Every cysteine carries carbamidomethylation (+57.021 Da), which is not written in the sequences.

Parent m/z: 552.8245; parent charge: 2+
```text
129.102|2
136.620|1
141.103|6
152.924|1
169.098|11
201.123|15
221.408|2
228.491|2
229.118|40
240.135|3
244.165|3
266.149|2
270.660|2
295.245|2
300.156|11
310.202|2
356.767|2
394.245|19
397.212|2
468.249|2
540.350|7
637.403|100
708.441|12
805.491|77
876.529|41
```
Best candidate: VEAPAPPAKPK
Match probability: 0.99
Modified residues: none
Monoisotopic mass: 1103.6339 Da
Mass error: +0.5 ppm
Explained intensity: 96%
Protein: Eukaryotic translation initiation factor 3 subunit J (LOC113505388, A0A7E5WTG1)
Protein positions: 50-60
Organism: Trichoplusia ni
Precursor neutral mass: 1103.634 Da
Order taken from the database: V1-E2, P7-K9, P10-K11
Fragment assignments: y2 at 244.165, y5 at 540.350, y6 at 637.403, y7 at 708.441, y8 at 805.491, y9 at 876.529, b2 at 229.118, b3 at 300.156, b4 at 397.212, b5 at 468.249, y1-H2O at 129.102, a2 at 201.123, internal AP-CO at 141.103, internal AP at 169.098, internal APA at 240.135, internal PAP at 266.149, internal PPAK at 394.245

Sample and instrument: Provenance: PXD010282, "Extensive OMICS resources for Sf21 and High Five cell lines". Species listed for the study: Spodoptera frugiperda and Trichoplusia ni. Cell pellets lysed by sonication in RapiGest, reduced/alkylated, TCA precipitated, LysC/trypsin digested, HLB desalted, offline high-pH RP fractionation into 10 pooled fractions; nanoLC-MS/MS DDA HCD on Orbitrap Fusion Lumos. Sample details: strain: High Five; material: cells; extract: tryptic peptides, high pH reversed-phase prefractionated; method: MaxQuant Andromeda peak list, HCD FTMS. Peptides were produced with trypsin as the protease. Multiply charged fragments may be listed at their singly charged m/z, since the data were charge-deconvoluted.